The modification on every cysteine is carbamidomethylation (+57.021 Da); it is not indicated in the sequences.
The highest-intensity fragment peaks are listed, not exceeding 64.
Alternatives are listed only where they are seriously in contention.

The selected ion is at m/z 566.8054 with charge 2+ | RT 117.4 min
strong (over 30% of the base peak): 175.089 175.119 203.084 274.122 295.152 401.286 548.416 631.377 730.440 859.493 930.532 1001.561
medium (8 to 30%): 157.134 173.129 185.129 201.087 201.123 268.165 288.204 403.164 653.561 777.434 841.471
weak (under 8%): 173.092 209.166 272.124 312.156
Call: MAAEVTEIIR 0.50 / MAAEVTEILR 0.50
Leucine and isoleucine cannot be told apart here.
Measured neutral mass: 1131.596 Da
Fragment assignments for the first candidate: 930.532 is y8, 631.377 is y5, 175.089 is a2, 203.084 is b2, 730.440 is y6, 1001.561 is y9, 274.122 is b3, 859.493 is y7, 175.119 is y1, 401.286 is y3, 201.087 is internal AE, 403.164 is b4, 841.471 is y7-H2O, 201.123 is internal VT, 288.204 is y2, 173.129 is internal VT-CO, 272.124 is internal AAE, 173.092 is internal AE-CO

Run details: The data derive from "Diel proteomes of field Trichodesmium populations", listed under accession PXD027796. Experimental condition: organism: Trichodesmium; material: colonies of mixed morphology; setting: open ocean surface, subtropical Atlantic; extract: SDS protein extract, tryptic digest. The enzyme used for digestion was trypsin. For these measurements the instrument was Q Exactive HF.